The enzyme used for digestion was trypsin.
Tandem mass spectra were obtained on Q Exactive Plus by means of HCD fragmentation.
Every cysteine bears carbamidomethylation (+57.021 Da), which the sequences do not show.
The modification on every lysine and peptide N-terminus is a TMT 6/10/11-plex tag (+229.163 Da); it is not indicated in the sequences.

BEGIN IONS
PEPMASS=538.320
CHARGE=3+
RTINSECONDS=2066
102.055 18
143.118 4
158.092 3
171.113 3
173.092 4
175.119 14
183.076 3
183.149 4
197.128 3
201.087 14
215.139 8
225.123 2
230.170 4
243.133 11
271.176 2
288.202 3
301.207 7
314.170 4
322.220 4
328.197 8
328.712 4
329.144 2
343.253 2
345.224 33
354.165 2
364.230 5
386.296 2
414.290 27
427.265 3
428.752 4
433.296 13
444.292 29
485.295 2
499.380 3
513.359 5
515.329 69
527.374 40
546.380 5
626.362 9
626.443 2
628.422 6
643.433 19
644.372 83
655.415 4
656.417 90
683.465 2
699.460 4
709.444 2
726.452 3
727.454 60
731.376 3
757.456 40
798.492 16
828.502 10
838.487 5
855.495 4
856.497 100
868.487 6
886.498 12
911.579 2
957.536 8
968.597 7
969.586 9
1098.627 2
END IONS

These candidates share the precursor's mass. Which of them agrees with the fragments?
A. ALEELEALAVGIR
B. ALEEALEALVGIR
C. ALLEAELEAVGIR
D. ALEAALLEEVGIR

Option C, ALLEAELEAVGIR. Matched b and y ions per candidate: 11 for A, 9 for B, 17 for C and 8 for D.

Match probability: 0.99
Peak assignments: b6 (856.497), b4 (656.417), y6 (644.372), y5 (515.329), b5 (727.454), y7 (757.456), b3 (527.374), y3 (345.224), y4 (444.292), b2 (414.290), imm. E (102.055), y1 (175.119), EA internal (201.087), y8 (886.498), LE internal (243.133), a6 (828.502), y6-H2O (626.362), b7 (969.586), LE-CO internal (215.139), y3-NH3 (328.197), y9 (957.536), b1 (301.207), a4 (628.422), y8-H2O (868.487), b6-H2O (838.487), AV-CO internal (143.118), LEA internal (314.170), a5 (699.460), EA-CO internal (173.092), intact tag (230.170), y1-NH3 (158.092), y2 (288.202), AV internal (171.113), a3 (499.380), y4-NH3 (427.265), EA-H2O internal (183.076), a2 (386.296), LE-H2O internal (225.123), b8 (1098.627), y2-NH3 (271.176), b5-H2O (709.444)